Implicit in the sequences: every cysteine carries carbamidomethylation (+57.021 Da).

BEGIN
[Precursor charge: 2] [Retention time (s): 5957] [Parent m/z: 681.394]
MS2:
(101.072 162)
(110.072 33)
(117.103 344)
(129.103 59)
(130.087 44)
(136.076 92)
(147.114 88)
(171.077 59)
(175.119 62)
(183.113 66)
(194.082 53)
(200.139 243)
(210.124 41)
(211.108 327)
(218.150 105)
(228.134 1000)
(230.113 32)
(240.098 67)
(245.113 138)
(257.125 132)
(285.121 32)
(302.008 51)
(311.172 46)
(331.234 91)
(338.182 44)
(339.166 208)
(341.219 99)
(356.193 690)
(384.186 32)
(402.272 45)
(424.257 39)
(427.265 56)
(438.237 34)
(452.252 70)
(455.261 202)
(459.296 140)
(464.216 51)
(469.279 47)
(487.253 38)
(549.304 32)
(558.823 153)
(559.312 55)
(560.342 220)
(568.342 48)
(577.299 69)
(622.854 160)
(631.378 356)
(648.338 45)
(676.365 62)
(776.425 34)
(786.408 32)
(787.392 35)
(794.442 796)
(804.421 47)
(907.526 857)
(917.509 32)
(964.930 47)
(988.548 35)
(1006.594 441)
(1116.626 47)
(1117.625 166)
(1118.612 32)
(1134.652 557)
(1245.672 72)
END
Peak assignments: immonium Q at 101.072 | y1-H2O at 129.103 | y1-NH3 at 130.087 | immonium Y at 136.076 | y1 at 147.114 | a2 at 200.139 | b2-H2O at 210.124 | b2-NH3 at 211.108 | y2 at 218.150 | b2 at 228.134 | int(ATG) at 230.113 | int(QQ) at 257.125 | y3 at 331.234 | b3-H2O at 338.182 | b3-NH3 at 339.166 | int(QVI) at 341.219 | b3 at 356.193 | y4 at 402.272 | a4 at 427.265 | b4-NH3 at 438.237 | b4 at 455.261 | y5 at 459.296 | int(QQVI) at 469.279 | y11-H2O++ at 558.823 | y11-NH3++ at 559.312 | y6 at 560.342 | b5 at 568.342 | y12-H2O++ at 622.854 | y7 at 631.378 | y8-H2O at 776.425 | y8 at 794.442 | y9 at 907.526 | y10 at 1006.594 | y11-NH3 at 1117.625 | y11 at 1134.652
Candidates:
* VQQVIYATGALAK (confidence 99%)
Explained intensity: 82%
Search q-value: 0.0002
Observed mass: 1360.773 Da
Cleavage: one end was not made by the enzyme

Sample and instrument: Source organism: Homo sapiens. Experimental condition: run type: pooled QC; method: Q Exactive HF-X, label-free data-dependent acquisition, unfractionated. Protease: trypsin. Fragmentation by HCD.